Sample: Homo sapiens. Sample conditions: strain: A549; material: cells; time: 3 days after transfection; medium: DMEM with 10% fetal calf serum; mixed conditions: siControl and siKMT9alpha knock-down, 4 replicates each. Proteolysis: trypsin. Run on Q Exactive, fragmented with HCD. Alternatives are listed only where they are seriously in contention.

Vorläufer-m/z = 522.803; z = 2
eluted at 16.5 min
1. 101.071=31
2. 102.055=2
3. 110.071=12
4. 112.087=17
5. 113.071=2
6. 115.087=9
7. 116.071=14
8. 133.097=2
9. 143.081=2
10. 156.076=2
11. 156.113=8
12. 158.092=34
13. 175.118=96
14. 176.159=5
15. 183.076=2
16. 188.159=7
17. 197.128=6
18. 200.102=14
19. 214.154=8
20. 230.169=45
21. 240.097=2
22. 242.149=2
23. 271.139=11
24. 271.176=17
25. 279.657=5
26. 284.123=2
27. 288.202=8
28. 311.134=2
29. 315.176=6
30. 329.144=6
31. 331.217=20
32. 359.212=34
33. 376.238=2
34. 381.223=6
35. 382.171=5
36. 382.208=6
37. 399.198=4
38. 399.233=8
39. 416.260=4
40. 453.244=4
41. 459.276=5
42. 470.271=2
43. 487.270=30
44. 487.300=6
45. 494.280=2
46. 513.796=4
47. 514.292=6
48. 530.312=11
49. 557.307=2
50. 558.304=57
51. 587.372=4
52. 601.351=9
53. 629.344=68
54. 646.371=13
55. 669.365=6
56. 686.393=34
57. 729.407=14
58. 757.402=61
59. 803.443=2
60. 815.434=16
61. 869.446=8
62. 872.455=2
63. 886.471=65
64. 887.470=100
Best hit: [+229.1629]-EQAAQLR
Certainty: 80%
Lower-ranked matches: [+229.1629]-EQAAQIR - 15%
I/L variants: identical fragment masses.
Precursor neutral mass: 1043.591 Da
Ions assigned (first sequence): 175.118 [y1], 288.202 [y2], 416.260 [y3], 487.300 [y4], 686.393 [y6], 359.212 [b1], 487.270 [b2], 558.304 [b3], 629.344 [b4], 757.402 [b5], 158.092 [y1-NH3], 271.176 [y2-NH3], 399.233 [y3-NH3], 470.271 [y4-NH3], 669.365 [y6-NH3], 331.217 [a1], 459.276 [a2], 530.312 [a3], 601.351 [a4], 729.407 [a5], 513.796 [precursor-H2O(2+)], 514.292 [precursor-NH3(2+)], 115.087 [internal AA-CO], 143.081 [internal AA], 200.102 [internal QA], 214.154 [internal QL-CO], 242.149 [internal QL], 271.139 [internal QAA], 399.198 [internal QAAQ], 101.071 [immonium Q], 102.055 [immonium E], 112.087 [immonium R-NH3], 230.169 [cleaved tag]